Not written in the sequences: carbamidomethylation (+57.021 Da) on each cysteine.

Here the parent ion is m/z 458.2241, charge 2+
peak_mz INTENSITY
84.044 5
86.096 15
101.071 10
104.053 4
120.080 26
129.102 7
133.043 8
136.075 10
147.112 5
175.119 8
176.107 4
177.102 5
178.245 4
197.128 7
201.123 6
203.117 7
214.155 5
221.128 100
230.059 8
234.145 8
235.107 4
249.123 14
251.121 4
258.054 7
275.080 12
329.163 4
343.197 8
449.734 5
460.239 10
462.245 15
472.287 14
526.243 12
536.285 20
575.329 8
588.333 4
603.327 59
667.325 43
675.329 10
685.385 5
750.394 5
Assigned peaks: 175.119 is y1; 536.285 is y4; 667.325 is y5; 249.123 is b2; 472.287 is y4-CH4SO; 603.327 is y5-CH4SO; 750.394 is y6-CH4SO; 221.128 is a2; 86.096 is imm. L/I; 104.053 is imm. M; 120.080 is imm. F
Matches:
#1 TFMTM(ox)IR 95%
Calculated monoisotopic mass: 914.4354 Da
Explained intensity: 60%
Bond coverage: 3 of 6
Precursor neutral mass: 914.434 Da
Order not shown by the fragments: T1-F2, T4-I6

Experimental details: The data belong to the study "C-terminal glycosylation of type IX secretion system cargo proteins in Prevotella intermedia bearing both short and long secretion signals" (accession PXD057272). The sample derives from Prevotella intermedia ATCC 25611 = DSM 20706. The sample: strain: ATCC 25611; medium: brain-heart infusion and tryptic soy broth with hemin, vitamin K and cysteine; time: 24 h growth. The proteins were cleaved with trypsin. Fragment spectra were generated by HCD and measured on Orbitrap Fusion Lumos.